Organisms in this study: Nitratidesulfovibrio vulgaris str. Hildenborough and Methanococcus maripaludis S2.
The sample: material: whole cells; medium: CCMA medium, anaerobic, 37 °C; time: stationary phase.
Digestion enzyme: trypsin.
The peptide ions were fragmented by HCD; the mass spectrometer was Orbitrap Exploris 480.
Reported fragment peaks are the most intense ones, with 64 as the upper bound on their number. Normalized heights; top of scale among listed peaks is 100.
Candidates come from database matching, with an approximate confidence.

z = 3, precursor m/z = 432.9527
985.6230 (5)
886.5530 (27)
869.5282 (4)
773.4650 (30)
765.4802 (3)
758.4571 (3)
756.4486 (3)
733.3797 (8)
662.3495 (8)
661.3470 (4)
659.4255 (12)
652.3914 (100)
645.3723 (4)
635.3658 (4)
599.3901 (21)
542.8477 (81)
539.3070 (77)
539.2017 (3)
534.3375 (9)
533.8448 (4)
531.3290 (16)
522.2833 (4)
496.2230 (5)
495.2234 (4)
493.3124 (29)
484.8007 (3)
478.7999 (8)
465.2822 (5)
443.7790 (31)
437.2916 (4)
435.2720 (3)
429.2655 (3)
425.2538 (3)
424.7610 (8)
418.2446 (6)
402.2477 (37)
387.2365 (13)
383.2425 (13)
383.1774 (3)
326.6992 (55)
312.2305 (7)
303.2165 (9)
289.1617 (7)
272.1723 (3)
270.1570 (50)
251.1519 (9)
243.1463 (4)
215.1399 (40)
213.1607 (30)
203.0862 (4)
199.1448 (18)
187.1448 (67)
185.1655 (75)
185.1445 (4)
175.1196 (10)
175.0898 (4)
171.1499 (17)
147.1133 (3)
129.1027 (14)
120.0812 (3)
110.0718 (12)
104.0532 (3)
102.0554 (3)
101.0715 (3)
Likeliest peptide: VIVVINKIDRK - firm, 99%
Theoretical neutral mass: 1295.8289 Da | Share of listed intensity explained: 41% | Bonds covered: 10 of 10 | Source protein: Large ribosomal subunit assembly factor BipA (typA, Q729W6) | Protein positions: 128-138 | Protein's organism: Nitratidesulfovibrio vulgaris | Residues whose order the peaks leave open: none
Labelled peaks:
542.8477,y9++
185.1655,a2
443.7790,y7++
213.1607,b2
773.4650,y6
493.3124,y8++
886.5530,y7
599.3901,y10++
531.3290,y4
129.1027,y1-H2O
387.2365,y6++
659.4255,y5
534.3375,y9-NH3++
303.2165,y2
312.2305,b3
418.2446,y3
985.6230,y8
869.5282,y7-NH3
533.8448,y9-H2O++
484.8007,y8-NH3++
756.4486,y6-NH3
435.2720,y7-NH3++
147.1133,y1
Apparently also in the isolation window: TLLHLNR/2 at m/z 433.77, with y1 175.1196, b2 215.1399, y2 289.1617, y3 402.2477, b4 465.2822, y4 539.3070, y5 652.3914, y6 765.4802